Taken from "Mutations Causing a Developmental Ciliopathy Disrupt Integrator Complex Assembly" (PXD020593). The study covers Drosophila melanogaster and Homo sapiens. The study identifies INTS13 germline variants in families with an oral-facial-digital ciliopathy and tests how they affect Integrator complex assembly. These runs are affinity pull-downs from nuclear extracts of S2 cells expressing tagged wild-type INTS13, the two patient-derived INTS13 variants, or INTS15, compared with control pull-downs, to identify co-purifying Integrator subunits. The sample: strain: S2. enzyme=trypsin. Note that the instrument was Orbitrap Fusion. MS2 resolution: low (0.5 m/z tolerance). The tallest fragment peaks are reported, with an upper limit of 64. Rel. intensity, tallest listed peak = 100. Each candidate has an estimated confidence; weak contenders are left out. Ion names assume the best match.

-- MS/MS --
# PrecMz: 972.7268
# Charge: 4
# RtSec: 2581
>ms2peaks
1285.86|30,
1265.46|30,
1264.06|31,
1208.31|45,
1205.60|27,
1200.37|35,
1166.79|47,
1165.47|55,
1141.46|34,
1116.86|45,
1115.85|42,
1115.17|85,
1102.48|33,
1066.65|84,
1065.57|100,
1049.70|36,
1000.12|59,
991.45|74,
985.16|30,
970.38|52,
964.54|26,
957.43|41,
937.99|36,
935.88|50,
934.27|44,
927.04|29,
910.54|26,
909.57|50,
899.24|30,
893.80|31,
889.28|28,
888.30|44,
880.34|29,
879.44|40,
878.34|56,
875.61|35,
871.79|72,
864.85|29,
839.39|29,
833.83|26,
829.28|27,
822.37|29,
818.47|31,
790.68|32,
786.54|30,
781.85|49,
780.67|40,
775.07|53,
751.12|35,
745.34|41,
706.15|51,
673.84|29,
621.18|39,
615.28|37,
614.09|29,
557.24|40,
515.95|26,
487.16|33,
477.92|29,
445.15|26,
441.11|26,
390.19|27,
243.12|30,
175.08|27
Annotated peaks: y1 175.08, y6 706.15, y8 878.34, y9 991.45, y14^2+ 786.54, y18^2+ 1000.12, y19^2+ 1065.57, y20^2+ 1115.17, y22^2+ 1200.37, b2 243.12, b4 445.15, b21^2+ 1102.48, y8 isotope 879.44
Peptide: IEMAC[+57.0215]DPTQSADVAAVVMQEGLAHVC[+57.0215]LITASMTLVR (prob. 0.90)
PTMs: carbamidomethylation on C5 and carbamidomethylation on C26 | Calculated mass: 3886.8760 Da | Bond coverage: 12 of 35 | From protein: Protein pelota (pelo, P48612) | Residues: 125-160 | Order not fixed by the main ion series: I1-E2, M3-A4, C5-A14, A15-V16, Q19-G21, A23-L27, T29-A30, S31-V35